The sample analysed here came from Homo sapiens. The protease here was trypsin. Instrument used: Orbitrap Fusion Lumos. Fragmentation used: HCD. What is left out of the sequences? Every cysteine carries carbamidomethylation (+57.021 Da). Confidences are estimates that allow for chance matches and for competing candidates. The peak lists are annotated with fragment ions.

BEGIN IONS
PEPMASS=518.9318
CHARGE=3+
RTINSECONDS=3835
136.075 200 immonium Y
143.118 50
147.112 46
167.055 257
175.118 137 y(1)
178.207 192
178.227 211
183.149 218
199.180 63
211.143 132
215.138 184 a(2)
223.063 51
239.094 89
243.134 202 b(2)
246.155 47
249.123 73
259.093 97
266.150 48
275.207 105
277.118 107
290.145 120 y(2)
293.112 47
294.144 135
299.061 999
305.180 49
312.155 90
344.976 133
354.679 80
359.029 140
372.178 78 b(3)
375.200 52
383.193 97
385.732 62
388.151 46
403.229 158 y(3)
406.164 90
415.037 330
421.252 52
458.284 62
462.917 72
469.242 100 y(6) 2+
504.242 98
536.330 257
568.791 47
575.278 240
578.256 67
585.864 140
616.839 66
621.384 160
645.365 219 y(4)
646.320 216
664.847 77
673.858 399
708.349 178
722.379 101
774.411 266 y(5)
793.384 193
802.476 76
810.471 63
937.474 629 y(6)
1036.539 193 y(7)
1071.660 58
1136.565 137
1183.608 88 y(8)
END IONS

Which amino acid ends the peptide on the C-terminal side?
Arginine (R).

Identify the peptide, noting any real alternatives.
{"IEEFVYEK[+114.0429]LDR": "99%"}

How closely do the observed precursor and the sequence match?
Error +0.6 ppm vs. calculated m/z 518.9315.

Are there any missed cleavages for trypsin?
Missed cleavages: none.

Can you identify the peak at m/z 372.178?
m/z 372.178 is assigned as b(3), that is, the first 3 residues (IEE), charge 1+.